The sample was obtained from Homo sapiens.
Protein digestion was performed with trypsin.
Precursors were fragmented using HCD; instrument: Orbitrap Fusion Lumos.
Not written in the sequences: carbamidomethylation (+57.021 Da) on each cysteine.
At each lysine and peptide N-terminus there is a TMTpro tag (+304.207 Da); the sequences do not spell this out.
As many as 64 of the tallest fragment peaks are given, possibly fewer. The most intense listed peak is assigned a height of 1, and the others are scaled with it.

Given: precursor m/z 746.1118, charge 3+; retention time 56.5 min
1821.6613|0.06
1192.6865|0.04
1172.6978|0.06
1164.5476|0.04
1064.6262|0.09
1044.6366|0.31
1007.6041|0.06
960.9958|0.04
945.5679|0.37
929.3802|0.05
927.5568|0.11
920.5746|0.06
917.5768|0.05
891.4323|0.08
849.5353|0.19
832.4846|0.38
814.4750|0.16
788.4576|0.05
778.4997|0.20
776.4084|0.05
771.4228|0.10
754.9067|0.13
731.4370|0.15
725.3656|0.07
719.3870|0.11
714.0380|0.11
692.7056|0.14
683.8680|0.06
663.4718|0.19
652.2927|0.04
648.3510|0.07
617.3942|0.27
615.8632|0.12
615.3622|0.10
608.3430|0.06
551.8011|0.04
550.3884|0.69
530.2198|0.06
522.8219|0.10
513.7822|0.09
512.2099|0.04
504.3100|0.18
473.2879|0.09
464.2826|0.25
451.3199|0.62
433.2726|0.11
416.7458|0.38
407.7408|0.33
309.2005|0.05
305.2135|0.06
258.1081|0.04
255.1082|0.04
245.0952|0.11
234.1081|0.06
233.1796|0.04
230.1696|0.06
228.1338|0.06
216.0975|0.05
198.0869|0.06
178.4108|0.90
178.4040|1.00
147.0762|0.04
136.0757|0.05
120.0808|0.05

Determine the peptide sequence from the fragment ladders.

Precursor m/z 746.1118 at 3+ works out to 2235.314 Da neutral mass.

y series | from C-terminus | start H2O + H+ (19.018):
y1 451.3199: +432.3021 = K(+304.21)
y2 550.3884: +99.0685 = V
y3 663.4718: +113.0834 = L/I
y4 778.4997: +115.0279 = D
y5 849.5353: +71.0356 = A
y6 920.5746: +71.0393 = A
y7 1007.6041: +87.0295 = S
y8 1064.6262: +57.0221 = G
y9 1192.6865: +128.0603 = Q
Whole peptide (MH+) minus the last y ion: 1043.63 = a gap of unknown composition

b series | from N-terminus | start H+ (1.007):
b1 433.2726: +432.2653 = Q with the terminal +304.21
b2 504.3100: +71.0374 = A
b3 617.3942: +113.0842 = L/I
b4 731.4370: +114.0428 = N
b5 832.4846: +101.0476 = T
b6 945.5679: +113.0833 = L/I
b7 1044.6366: +99.0687 = V
b8 1172.6978: +128.0612 = Q

The matching peptide is QAINTIVQGSAADIVK; 2235.308 Da is its calculated mass. The steps do not tell L from I, so the letters chosen there are not shown by the ladders.

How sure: 0.99
Assignments: 451.3199 (y(1) +K), 550.3884 (y(2) +V), 663.4718 (y(3) +I), 778.4997 (y(4) +D), 849.5353 (y(5) +A), 920.5746 (y(6) +A), 1007.6041 (y(7) +S), 1064.6262 (y(8) +G), 1192.6865 (y(9) +Q), 433.2726 (b(1) +Q), 504.3100 (b(2) +A), 617.3942 (b(3) +I), 731.4370 (b(4) +N), 832.4846 (b(5) +T), 945.5679 (b(6) +I), 1044.6366 (b(7) +V), 1172.6978 (b(8) +Q), 814.4750 (b(5)-H2O), 927.5568 (b(6)-H2O), 917.5768 (a(6)), 198.0869 (int NT-H2O), 216.0975 (int NT), 228.1338 (int IN), 258.1081 (int AAD), 305.2135 (tag ion)